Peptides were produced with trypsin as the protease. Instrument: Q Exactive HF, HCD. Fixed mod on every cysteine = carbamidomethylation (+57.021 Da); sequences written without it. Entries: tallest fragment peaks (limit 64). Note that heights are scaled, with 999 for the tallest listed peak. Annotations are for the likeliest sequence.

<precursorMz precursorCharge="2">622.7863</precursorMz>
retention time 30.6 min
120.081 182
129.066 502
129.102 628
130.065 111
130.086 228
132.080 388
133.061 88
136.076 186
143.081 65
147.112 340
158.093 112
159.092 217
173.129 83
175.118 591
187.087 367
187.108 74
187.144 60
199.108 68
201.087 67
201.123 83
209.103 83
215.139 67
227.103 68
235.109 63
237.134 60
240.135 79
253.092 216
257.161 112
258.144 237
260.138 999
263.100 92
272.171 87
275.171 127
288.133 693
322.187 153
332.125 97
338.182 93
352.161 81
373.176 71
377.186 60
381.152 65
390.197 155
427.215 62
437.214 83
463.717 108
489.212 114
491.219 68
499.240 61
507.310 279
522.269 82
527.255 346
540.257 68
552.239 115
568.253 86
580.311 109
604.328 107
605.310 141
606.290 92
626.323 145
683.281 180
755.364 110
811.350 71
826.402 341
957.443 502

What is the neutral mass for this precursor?
In daltons, 1243.558, from (m/z − 1.00728) × 2.

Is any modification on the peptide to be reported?
No.

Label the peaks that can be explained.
{"147.11": "y1 +K", "275.17": "y2 +Q", "390.20": "y3 +D", "527.26": "y4 +H", "626.32": "y5 +V", "755.36": "y6 +E", "826.40": "y7 +A", "957.44": "y8 +M", "288.13": "b2 +TW", "129.10": "y1-H2O", "130.09": "y1-NH3", "257.16": "y2-H2O", "258.14": "y2-NH3", "260.14": "a2", "332.13": "MAE internal", "352.16": "VHD internal", "381.15": "HDQ internal", "437.21": "AEVH internal", "159.09": "imm(W)"}

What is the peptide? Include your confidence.
TWMAEVHDQK
Confidence: 99%
Other contenders: none

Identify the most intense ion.
Ion: a2. m/z: 260.138. Corresponds to the first 2 residues (TW), charge 1+, minus CO.